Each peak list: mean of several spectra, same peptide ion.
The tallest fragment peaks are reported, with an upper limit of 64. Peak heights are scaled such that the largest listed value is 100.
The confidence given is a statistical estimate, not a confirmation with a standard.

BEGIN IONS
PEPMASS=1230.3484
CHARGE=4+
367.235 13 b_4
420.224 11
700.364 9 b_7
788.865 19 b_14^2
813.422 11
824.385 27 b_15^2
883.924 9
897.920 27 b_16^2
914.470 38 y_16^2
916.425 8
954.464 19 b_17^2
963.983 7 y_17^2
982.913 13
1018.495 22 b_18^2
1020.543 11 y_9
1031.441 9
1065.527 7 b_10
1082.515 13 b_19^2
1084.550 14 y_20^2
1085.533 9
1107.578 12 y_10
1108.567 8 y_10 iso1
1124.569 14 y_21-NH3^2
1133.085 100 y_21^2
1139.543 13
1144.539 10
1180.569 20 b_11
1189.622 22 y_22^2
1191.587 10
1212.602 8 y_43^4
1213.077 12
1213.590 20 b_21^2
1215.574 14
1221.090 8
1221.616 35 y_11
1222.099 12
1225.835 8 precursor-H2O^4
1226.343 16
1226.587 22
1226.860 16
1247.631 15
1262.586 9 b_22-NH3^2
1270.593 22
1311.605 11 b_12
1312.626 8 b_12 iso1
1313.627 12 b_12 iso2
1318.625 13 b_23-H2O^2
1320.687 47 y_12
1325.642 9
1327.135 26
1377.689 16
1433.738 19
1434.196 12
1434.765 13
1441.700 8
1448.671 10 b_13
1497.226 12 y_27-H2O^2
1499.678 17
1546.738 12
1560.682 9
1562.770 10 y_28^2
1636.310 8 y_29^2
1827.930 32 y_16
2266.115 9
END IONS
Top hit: APVVAFDHLDDMHQAFLQQN[+0.9840]FDLPPGSVPC[+57.0215]HIVNSSEAFVQLAR
Reliability: 0.98
Other contenders: n/a
Modified residues: deamidation on N20 and carbamidomethylation on C30; Chemical formula: C220H329N59O66S2; Theoretical neutral mass: 4917.3643 Da; Matched intensity: 62%; Backbone bonds with an ion: 23 of 43; Protein's organism: Escherichia coli; Stretches of unproven order: P2-V4, A5-D7, H8-D10, N20-F21, P25-S27, P29-I32, S36-R44

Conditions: The sample was obtained from Escherichia coli. Precursor fragmentation: HCD.